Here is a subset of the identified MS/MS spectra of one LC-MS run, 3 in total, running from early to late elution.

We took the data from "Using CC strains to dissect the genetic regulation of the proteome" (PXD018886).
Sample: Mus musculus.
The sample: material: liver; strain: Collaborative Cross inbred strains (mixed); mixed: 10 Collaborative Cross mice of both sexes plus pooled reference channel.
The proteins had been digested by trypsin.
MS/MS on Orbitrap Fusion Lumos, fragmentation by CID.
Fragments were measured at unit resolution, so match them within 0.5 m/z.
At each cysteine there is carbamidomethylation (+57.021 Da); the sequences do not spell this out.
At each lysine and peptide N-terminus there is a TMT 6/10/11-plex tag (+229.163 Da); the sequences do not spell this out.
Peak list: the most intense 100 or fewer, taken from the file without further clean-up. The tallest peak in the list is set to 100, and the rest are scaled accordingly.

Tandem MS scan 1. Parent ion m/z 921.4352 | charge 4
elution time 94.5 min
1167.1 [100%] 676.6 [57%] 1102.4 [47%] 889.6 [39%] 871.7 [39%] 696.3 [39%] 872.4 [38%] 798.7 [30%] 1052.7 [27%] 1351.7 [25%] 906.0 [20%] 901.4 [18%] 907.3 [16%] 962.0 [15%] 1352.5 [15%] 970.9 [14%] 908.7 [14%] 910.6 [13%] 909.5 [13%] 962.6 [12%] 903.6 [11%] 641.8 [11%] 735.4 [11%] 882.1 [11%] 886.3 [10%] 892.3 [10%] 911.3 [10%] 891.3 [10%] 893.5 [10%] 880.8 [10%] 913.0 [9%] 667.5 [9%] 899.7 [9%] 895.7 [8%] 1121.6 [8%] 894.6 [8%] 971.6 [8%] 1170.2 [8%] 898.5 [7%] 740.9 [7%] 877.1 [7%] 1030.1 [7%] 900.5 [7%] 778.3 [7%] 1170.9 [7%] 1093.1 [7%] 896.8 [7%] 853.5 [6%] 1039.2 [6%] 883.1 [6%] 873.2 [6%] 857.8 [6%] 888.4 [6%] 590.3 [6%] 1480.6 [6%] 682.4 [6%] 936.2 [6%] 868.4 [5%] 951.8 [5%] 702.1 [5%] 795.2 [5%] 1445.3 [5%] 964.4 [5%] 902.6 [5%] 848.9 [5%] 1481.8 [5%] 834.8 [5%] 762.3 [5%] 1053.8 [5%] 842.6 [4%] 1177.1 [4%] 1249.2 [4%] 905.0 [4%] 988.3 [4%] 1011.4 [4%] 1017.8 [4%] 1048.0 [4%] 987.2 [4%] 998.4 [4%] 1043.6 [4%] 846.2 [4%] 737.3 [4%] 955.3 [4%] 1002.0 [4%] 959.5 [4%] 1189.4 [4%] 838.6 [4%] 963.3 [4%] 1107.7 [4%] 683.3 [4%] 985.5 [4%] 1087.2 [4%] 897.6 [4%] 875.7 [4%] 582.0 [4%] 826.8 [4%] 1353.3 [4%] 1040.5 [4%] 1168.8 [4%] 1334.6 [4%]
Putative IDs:
* LCMAALSHQPQEFPTYVEPTNDEICEAFR [good]
Mods: only the fixed ones
Molecular formula: C158[13C]4H245N40[15N]O51S3
Matched intensity: 28%
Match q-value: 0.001
Source protein: Vitamin D-binding protein (Gc, P21614)
Location: 121-149
What each peak is: 676.6 is y11++; 1102.4 is b17++; 889.6 is b6; 798.7 is b12++; 1052.7 is b16++; 1351.7 is y11; 907.3 is y7-NH3; 962.0 is b15-H2O++ or y16-H2O++; 1352.5 is y11 isotope; 970.9 is y16++ or b15++; 1480.6 is y12; 682.4 is y5

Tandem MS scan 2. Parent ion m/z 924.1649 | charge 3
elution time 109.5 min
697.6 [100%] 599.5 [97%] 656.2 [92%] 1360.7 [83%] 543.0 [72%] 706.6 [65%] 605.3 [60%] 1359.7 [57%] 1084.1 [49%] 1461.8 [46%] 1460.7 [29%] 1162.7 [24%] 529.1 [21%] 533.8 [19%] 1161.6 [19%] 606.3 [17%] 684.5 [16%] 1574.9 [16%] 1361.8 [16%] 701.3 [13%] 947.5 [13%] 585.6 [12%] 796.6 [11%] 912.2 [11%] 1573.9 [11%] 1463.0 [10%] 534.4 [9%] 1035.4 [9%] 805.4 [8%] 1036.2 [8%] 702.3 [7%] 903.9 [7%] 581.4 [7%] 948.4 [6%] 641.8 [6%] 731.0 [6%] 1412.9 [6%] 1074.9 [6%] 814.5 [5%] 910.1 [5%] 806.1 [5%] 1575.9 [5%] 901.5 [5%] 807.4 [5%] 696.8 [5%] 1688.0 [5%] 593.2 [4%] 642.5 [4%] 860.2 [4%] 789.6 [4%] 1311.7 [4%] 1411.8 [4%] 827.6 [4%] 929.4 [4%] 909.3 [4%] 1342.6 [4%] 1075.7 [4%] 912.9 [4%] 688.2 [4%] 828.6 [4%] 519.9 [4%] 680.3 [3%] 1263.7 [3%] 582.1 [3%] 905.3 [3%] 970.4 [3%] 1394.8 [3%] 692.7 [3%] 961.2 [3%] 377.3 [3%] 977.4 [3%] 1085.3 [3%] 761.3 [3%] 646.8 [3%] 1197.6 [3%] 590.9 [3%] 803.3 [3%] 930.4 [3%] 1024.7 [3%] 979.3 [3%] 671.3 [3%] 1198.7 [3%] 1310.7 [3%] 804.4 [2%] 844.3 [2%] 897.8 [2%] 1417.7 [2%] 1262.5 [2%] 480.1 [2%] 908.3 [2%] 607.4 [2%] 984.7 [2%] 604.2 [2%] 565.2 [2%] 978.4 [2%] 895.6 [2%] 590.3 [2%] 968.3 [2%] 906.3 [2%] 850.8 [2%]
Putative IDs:
* FLDPTGSHLITPTPSYLPFGAGPR [firm]
Mods: only the fixed ones
Molecular formula: C127[13C]4H197N30[15N]O35
Matched intensity: 51%
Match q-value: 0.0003
Source protein: Steroid 17-alpha-hydroxylase/17,20 lyase (Cyp17a1, P27786)
Location: 416-439
What each peak is: 599.5 is b9++; 656.2 is b10++; 543.0 is b8++; 706.6 is b11++; 605.3 is b3; 1359.7 is y13; 1460.7 is y14; 533.8 is b8-H2O++; 1161.6 is y11; 606.3 is b3 isotope; 701.3 is y7; 947.5 is b7; 796.6 is b13-H2O++; 912.2 is y17++; 1573.9 is y15; 1035.4 is y20++ or b17++; 805.4 is b13++; 948.4 is b7 isotope; 731.0 is y14++; 814.5 is y8; 1411.8 is b11; 680.3 is y13++; 377.3 is b1; 803.3 is b5; 1310.7 is b10; 984.7 is y19++; 604.2 is y6

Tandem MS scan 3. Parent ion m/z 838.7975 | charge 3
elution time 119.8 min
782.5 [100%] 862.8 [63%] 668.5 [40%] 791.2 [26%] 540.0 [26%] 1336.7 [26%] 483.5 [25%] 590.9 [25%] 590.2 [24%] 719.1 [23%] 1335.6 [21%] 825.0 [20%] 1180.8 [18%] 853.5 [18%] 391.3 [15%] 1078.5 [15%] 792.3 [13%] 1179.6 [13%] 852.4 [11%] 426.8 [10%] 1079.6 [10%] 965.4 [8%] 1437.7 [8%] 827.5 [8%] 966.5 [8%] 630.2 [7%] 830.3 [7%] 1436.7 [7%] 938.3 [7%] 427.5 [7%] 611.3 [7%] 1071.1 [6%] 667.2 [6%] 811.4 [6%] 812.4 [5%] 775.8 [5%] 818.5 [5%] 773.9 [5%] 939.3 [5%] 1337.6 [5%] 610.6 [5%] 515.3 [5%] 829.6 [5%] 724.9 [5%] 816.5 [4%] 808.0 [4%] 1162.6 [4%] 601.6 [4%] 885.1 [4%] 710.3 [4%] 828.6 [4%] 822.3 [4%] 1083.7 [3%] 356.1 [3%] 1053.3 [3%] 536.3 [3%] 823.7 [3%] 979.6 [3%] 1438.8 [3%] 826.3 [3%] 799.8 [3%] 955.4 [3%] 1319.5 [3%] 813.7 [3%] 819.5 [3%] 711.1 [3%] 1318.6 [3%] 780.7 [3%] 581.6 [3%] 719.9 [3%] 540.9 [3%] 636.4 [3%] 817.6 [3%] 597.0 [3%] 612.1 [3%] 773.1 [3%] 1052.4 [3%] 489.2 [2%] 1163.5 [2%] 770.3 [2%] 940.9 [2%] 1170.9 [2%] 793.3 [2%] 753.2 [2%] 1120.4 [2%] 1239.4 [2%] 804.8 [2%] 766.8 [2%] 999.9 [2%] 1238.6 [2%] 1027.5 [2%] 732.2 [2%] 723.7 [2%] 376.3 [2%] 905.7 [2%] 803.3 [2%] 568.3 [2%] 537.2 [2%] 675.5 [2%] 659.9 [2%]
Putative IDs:
* QPVGVAAIITPWNFPSAM(+15.99)ITR [firm]
Mods: oxidation on M18
Molecular formula: C113[13C]4H185N28[15N]O30S
Matched intensity: 39%
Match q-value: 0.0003
Source protein: Succinate-semialdehyde dehydrogenase, mitochondrial (Aldh5a1, Q8BWF0)
Location: 181-201
What each peak is: 862.8 is b14++; 668.5 is y11++; 791.2 is y7; 590.2 is b10++ or y5-NH3; 719.1 is y12++; 1335.6 is y11; 853.5 is b14-H2O++; 391.3 is b6++; 1078.5 is b9; 792.3 is y7 isotope; 1179.6 is b10; 852.4 is b7; 426.8 is b7++; 1079.6 is b9 isotope; 965.4 is b8; 938.3 is y8; 939.3 is y8 isotope; 710.3 is b5; 1052.4 is y9